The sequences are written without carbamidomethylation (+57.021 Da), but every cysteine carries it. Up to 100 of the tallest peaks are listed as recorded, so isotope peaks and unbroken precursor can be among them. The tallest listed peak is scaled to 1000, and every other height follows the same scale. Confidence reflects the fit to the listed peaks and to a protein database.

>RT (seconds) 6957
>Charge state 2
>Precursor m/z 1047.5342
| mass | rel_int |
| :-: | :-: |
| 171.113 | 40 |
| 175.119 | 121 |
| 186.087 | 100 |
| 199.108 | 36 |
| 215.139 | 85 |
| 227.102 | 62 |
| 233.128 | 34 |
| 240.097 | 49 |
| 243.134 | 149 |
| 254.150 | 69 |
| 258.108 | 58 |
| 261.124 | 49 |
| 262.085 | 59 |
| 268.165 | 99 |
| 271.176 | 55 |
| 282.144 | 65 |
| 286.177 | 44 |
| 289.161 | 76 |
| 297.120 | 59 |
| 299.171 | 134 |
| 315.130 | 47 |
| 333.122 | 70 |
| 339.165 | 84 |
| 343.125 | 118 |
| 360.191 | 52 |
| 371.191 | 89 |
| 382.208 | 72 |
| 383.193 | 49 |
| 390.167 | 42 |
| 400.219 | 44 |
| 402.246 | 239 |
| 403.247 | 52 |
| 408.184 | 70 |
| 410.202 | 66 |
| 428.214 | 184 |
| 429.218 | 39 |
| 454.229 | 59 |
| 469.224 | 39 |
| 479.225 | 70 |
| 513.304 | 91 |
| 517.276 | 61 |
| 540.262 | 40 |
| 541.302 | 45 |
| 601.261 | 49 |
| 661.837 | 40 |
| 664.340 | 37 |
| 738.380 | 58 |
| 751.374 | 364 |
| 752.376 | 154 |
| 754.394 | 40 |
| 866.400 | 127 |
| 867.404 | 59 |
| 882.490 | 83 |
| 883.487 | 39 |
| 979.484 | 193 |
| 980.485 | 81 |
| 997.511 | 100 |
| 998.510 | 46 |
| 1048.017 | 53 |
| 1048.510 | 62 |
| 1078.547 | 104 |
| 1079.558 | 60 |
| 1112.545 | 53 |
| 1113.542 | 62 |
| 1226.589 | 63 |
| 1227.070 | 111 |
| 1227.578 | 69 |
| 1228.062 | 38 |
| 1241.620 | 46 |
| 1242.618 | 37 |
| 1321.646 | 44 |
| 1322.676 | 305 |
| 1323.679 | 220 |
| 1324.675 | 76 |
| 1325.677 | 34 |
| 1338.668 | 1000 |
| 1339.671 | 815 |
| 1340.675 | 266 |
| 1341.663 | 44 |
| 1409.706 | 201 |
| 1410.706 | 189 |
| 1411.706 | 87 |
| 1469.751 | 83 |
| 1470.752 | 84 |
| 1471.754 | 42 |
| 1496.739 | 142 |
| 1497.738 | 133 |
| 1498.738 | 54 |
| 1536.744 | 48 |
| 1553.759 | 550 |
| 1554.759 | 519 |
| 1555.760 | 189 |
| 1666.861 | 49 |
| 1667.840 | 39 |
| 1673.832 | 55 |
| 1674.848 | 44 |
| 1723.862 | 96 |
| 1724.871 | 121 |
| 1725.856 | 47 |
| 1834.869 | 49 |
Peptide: LEQGIGSAPYVLDSFDINR
How sure: 0.90
PTMs: none | Chemical formula: C93H144N24O31 | Theoretical neutral mass: 2093.0429 Da | Mass error: +5.2 ppm | Bonds covered: 17 of 18 | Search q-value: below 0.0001 | Species: Ruegeria pomeroyi | Precursor neutral mass: 2093.054 Da | Order not fixed by the main ion series: L1-E2
Marked peaks: 171.113 int. GI; 175.119 y1; 186.087 int. QG; 215.139 a2; 233.128 int. PY-CO; 240.097 int. EQ-H2O; 243.134 b2; 258.108 int. EQ; 261.124 int. PY; 289.161 y2; 297.120 int. EQG-H2O; 299.171 int. QGI; 315.130 int. EQG; 360.191 int. PYV; 371.191 b3; 400.219 a4; 402.246 y3; 403.247 y3 13C; 410.202 b4-H2O; 428.214 b4; 429.218 b4 13C; 513.304 a5; 517.276 y4; 541.302 b5; 664.340 y5; 738.380 b8-H2O; 751.374 y6; 752.376 y6 13C; 866.400 y7; 867.404 y7 13C; 979.484 y8; 980.485 y8 13C; 1078.547 y9; 1079.558 y9 13C; 1241.620 y10; 1242.618 y10 13C; 1321.646 y11-NH3; 1338.668 y11; 1339.671 y11 13C; 1340.675 y11 13C2; 1409.706 y12; 1410.706 y12 13C; 1411.706 y12 13C2; 1496.739 y13; 1497.738 y13 13C; 1498.738 y13 13C2; 1536.744 y14-NH3; 1553.759 y14; 1554.759 y14 13C; 1555.760 y14 13C2; 1723.862 y16; 1724.871 y16 13C
Looks chimeric with: ATIANM(ox)APEYGATCGFFPIDDKTLAYMR, charge 3, m/z 1047.48; its peaks: 286.177 b3; 469.224 y3; 540.262 y4; 754.394 y6; 882.490 y7; 997.511 y8; 1112.545 y9; 1322.676 y11; 1469.751 y12; 1673.832 y14

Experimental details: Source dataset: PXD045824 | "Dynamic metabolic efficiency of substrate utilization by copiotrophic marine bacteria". The study covers Alteromonas macleodii and Ruegeria pomeroyi DSS-3. Conditions of this sample: strain: DSS-3; material: cells; medium: glucose + acetate. Proteins were cut into peptides with trypsin. The instrument used was Orbitrap Fusion.